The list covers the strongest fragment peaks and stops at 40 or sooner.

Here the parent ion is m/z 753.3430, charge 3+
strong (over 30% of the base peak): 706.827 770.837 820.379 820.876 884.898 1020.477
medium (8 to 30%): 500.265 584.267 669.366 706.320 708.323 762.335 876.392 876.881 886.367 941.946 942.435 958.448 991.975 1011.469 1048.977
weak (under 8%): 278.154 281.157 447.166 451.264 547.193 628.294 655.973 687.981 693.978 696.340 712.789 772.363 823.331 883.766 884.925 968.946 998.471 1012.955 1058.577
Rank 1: W[Dioxidation]GTIEVENTTHC[Carbamidomethyl]EFAYLR
Confidence in the match: good, 90%
Other candidates: none found
Formula: C99H144N26O33S | Error: -1.7 ppm | Intensity explained: 65% | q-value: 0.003 | Source protein: Septin-9 (SEPTIN9, Q9UHD8) | Residues: 520-537 | Taxon: Homo sapiens
Interpreted peaks: [(451.26, "y3"), (669.37, "y5"), (706.32, "y11(2+)"), (706.83, "y11(2+)+i"), (762.34, "y12-17(2+)"), (770.84, "y12(2+)"), (820.38, "y13(2+)"), (820.88, "y13(2+)+i"), (876.39, "y14-17(2+)"), (884.90, "y14(2+)"), (958.45, "y7"), (991.98, "y16(2+)"), (1011.47, "y17-18(2+)"), (1020.48, "y17(2+)")]

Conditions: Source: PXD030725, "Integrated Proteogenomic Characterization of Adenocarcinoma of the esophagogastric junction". The sample material stems from Homo sapiens. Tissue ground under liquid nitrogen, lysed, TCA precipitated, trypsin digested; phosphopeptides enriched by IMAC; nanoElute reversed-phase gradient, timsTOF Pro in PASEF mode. Recorded for this sample: material: esophagogastric junction tissue. Digestion protease: trypsin.